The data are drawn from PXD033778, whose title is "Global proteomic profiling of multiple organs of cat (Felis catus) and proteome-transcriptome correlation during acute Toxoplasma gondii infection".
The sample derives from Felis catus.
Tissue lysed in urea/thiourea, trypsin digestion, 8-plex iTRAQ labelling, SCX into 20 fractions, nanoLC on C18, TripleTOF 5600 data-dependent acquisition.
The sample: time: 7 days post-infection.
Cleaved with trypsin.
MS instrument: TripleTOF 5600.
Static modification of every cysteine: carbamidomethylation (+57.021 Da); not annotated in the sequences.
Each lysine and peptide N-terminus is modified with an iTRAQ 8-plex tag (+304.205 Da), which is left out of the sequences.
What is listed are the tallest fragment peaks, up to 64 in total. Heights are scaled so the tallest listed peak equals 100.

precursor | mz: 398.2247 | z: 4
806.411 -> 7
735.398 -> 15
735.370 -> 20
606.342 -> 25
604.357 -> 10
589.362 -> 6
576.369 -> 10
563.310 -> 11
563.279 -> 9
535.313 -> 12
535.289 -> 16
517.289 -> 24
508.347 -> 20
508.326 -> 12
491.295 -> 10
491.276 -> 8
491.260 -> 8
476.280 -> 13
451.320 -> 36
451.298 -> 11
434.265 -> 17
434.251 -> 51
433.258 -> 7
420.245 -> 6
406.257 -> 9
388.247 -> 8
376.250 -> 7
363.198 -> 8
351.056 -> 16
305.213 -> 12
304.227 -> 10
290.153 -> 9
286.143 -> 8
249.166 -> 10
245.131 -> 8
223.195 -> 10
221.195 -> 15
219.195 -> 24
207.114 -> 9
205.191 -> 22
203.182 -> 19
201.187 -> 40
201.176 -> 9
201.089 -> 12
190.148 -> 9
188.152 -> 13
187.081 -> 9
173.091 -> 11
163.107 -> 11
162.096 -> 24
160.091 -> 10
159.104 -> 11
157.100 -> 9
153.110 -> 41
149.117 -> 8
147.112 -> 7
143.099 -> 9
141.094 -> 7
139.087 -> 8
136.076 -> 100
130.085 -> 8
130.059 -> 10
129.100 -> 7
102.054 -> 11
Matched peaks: y(1) (451.320) | y(2) (508.347) | b(1) (434.251) | b(2) (535.313) | b(3) (606.342) | b(4) (735.370) | b(5) (806.411) | b(2)-18 (517.289) | a(1) (406.257) | immonium E (102.054) | immonium Y (136.076) | intact tag (305.213)
What it could be:
1. ETAEAYLGK [0.99]
Modifications: only the fixed ones
Molecular formula: C57[13C]14H116N16[15N]2O22
Theoretical neutral mass: 1588.8922 Da
Error: -14.1 ppm
Cleavages seen: 7 of 8
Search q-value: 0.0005
Protein match: 78 kDa glucose-regulated protein (HSPA5, A0ABI7ZXH2)
Position in protein: 155-163
Order not fixed by the main ion series: Y6-L7